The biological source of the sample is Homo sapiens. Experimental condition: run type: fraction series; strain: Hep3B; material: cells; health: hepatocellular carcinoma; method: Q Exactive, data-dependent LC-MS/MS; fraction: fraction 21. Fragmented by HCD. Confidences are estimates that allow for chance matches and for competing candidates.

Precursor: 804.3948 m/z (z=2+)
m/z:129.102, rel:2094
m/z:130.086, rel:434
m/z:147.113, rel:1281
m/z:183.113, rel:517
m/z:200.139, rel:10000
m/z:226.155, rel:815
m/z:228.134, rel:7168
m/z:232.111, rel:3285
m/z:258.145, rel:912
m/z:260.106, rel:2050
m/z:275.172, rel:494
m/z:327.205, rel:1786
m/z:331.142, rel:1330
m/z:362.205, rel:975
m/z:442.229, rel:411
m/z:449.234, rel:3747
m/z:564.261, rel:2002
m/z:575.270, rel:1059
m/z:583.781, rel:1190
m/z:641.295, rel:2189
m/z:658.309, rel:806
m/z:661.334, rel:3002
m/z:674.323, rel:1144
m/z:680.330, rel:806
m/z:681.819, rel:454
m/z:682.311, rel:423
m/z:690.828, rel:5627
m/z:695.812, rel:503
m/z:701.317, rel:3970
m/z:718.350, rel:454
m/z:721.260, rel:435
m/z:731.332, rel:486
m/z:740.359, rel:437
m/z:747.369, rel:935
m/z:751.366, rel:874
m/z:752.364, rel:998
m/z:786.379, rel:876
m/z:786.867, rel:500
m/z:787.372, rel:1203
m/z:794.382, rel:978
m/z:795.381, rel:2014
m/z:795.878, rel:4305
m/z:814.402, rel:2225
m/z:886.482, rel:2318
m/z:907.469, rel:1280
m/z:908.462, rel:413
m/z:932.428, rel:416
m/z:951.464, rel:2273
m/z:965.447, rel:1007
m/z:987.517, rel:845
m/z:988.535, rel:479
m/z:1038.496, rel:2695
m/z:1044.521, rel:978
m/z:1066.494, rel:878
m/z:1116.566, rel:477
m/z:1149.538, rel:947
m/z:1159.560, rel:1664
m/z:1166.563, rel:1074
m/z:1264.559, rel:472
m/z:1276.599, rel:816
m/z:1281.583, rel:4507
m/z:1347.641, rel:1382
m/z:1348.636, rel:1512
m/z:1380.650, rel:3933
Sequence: NIVDQSHLHDSSQK - 0.99
Elemental formula: C66H106N22O25 | Share of listed intensity explained: 72% | Cleavages seen: 13 of 13 | Source protein: Phosphoinositide 3-kinase regulatory subunit 4 (PIK3R4, Q99570) | Stretches of unproven order: none
Fragment assignments:
ion	m/z
y1-H2O	129.102
y1-NH3	130.086
y1	147.113
a2	200.139
b2	228.134
y2-NH3	258.145
y2	275.172
b3	327.205
y3	362.205
b4	442.229
y4	449.234
y5	564.261
y10-NH3 2+	575.270
y10 2+	583.781
y11 2+	641.295
b12-H2O 2+	658.309
y12-H2O 2+	681.819
y12-NH3 2+	682.311
y12 2+	690.828
y6	701.317
b13 2+	731.332
y13 2+	747.369
b7	794.382
p-H2O 2+	795.381
p-NH3 2+	795.878
y7	814.402
b8	907.469
y8	951.464
y9	1038.496
b9	1044.521
y10-NH3	1149.538
b10	1159.560
y10	1166.563
y11-NH3	1264.559
y11	1281.583
y12	1380.650